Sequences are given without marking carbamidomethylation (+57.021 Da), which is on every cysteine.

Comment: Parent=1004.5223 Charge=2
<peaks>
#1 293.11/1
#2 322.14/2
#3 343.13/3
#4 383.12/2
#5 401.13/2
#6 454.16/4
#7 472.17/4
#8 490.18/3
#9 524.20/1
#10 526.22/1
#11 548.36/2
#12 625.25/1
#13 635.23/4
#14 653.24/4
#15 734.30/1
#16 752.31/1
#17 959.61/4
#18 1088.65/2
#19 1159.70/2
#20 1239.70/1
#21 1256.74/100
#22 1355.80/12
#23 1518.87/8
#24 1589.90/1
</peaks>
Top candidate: ESDSAYVPAEANLIFLIR, 0.90
Molecular formula: C91H142N22O29; Monoisotopic mass: 2007.0313 Da; Error: -0.6 ppm; Intensity explained: 91%; Bond coverage: 7 of 17; Observed mass: 2007.030 Da; Order taken from the database: E1-S4, P8-A9, A11-I14, F15-R18
Peak assignments: 322.14: int SAY, 401.13: b4-H2O, 472.17: b5-H2O, 490.18: b5, 548.36: y4, 625.25: a6, 635.23: b6-H2O, 653.24: b6, 734.30: b7-H2O, 752.31: b7, 959.61: y8, 1088.65: y9, 1239.70: y11-NH3, 1256.74: y11, 1355.80: y12, 1518.87: y13, 1589.90: y14

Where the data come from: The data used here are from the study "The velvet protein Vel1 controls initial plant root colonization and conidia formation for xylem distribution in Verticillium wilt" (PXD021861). The sample analysed here came from Verticillium dahliae JR2. Recorded for this sample: strain: JR2; material: mycelium; medium: potato dextrose medium; time: 72 h growth; extract: GFP-Trap affinity pull-down. Proteins were proteolysed with trypsin. The peptides were measured on Q Exactive HF. Processing: isotope clusters collapsed and converted to charge 1; other peaks left as measured.